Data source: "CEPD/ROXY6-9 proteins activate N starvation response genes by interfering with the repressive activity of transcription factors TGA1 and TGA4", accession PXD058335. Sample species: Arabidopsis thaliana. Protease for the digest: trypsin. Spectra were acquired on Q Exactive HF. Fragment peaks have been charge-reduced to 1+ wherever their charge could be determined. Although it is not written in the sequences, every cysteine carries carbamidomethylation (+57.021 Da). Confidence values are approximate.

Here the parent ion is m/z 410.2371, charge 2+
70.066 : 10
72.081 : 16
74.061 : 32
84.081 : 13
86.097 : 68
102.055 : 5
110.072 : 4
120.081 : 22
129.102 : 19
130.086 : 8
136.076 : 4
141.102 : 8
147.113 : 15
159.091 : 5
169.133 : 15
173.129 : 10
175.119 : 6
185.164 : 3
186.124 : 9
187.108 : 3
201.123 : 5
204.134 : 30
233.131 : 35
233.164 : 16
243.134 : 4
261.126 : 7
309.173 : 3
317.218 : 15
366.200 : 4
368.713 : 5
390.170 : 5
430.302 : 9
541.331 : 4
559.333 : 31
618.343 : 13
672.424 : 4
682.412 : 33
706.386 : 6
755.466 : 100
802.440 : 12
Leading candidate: M[Oxidation]IEILGK
How sure: 0.99
Formula: C36H66N8O11S; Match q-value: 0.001
Fragment matches: imm(L/I) = 86.097 | a2 = 233.131 | y2 = 204.134 | y1-H2O = 129.102 | y1 = 147.113 | y3 = 317.218 | imm(K-NH3) = 84.081 | y2-H2O = 186.124 | y4 = 430.302 | y1-NH3 = 130.086 | b2 = 261.126 | b3 = 390.170 | imm(E) = 102.055 | y6 = 672.424 | y5-H2O = 541.331 | y2-NH3 = 187.108